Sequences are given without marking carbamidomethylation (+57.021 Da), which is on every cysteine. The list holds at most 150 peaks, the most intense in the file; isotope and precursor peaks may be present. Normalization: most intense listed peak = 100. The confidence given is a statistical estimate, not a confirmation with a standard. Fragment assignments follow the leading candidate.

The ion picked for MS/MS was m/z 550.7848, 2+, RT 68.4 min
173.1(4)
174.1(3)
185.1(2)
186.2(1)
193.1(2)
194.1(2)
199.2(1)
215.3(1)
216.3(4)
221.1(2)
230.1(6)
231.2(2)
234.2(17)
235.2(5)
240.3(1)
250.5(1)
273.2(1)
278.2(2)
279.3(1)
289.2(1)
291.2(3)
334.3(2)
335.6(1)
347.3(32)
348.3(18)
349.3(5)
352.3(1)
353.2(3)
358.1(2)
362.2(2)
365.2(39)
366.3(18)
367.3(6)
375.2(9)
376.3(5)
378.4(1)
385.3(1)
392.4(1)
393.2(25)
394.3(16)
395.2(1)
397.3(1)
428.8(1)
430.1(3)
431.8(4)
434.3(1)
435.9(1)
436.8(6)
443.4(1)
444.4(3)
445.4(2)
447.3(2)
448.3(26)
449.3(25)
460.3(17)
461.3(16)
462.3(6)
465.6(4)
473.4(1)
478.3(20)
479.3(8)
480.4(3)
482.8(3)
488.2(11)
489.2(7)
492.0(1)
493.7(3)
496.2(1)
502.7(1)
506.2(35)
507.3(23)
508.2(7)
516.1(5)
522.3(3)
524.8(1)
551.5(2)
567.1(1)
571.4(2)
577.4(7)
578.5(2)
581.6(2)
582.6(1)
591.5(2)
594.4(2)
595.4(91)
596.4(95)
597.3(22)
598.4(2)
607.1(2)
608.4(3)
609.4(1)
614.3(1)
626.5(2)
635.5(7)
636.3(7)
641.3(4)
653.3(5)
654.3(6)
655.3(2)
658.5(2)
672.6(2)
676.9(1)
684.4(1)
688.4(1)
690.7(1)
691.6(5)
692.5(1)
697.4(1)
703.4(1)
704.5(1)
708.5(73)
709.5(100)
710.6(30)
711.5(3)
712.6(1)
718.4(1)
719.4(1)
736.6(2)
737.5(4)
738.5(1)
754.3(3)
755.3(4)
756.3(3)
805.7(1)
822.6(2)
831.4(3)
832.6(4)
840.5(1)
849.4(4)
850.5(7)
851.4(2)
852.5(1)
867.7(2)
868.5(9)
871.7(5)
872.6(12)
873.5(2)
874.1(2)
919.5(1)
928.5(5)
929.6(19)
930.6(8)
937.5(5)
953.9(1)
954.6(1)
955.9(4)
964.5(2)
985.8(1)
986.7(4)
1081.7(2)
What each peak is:
mz,ion
234.2,y2
347.3,y3
448.3,y4
595.4,y5
708.5,y6
928.5,y8
173.1,b2
230.1,b3
393.2,b4
506.2,b5
653.3,b6
216.3,y2-H2O
577.4,y5-H2O
691.6,y6-NH3
375.2,b4-H2O
488.2,b5-H2O
636.3,b6-NH3
850.5,b8-NH3
937.5,b9-NH3
365.2,a4
478.3,a5
578.5,y5-H2O iso1
692.5,y6-NH3 iso1
851.4,b8-NH3 iso1
Leading candidate: N[Deamidated]GGYIFTLSK
Match confidence: 70%
Other possibilities: something unlisted (30%)
Observed mass: 1099.555 Da

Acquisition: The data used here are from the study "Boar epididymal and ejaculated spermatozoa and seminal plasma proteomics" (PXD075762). Taxon: Sus scrofa domesticus. Recorded for this sample: strain: Pietrain; material: ejaculated spermatozoa; health: mature fertile; fraction: gel band 3; extract: SDS extraction, SDS-PAGE in-gel tryptic digest. Proteins were digested with trypsin. Fragmentation: CID; instrument: LTQ Orbitrap Velos. Fragment masses are of low resolution, good to about 0.5 m/z.